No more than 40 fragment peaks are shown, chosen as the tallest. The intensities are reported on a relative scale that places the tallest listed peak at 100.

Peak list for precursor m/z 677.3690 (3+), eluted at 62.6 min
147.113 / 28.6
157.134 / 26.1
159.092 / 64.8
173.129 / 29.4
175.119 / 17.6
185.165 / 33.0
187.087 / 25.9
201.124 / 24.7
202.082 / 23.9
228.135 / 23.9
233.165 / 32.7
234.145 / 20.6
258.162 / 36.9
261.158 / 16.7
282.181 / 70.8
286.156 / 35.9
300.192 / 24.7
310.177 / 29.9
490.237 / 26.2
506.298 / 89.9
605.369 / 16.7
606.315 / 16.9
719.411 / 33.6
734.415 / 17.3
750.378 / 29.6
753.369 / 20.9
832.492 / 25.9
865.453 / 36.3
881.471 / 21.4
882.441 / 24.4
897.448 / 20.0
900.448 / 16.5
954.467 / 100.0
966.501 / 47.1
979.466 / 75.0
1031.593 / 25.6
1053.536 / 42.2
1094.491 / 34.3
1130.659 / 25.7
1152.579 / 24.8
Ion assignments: 147.113 (y1 +K) | 310.177 (y2 +Y) | 506.298 (y4 +PV) | 605.369 (y5 +V) | 719.411 (y6 +N) | 832.492 (y7 +L) | 1031.593 (y9 +AQ) | 1130.659 (y10 +V) | 286.156 (b2 +VW) | 900.448 (b7) | 882.441 (b7-H2O) | 1053.536 (b9-NH3) | 258.162 (a2) | 159.092 (immonium W)
Matches:
1. VWEEEKVVAQLNVPVYK 0.99
Elemental formula: C95H148N22O27
Precursor error: -1.6 ppm
Explained intensity: 37%
Bond coverage: 9 of 16
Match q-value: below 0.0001
Residues whose order the peaks leave open: V1-W2, E3-V7, A9-Q10, P14-V15
Likely also present: VSLVGFGSWSVSK, 2+, precursor 676.87. Ions: 234.145 (y2) | 300.192 (b3) | 750.378 (y7) | 897.448 (y8) | 954.467 (y9)

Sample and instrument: The sample material stems from Maribacter sp. MAR_2009_72. Experimental condition: strain: MAR_2009_72 (DSM 29384); material: cells; medium: HaHa_100V with 0.3 g/L casamino acids; treatment: galactose; dose: 2 g/L; time: harvest at OD600 0.25. Digest: trypsin. Acquired on Q Exactive HF with HCD.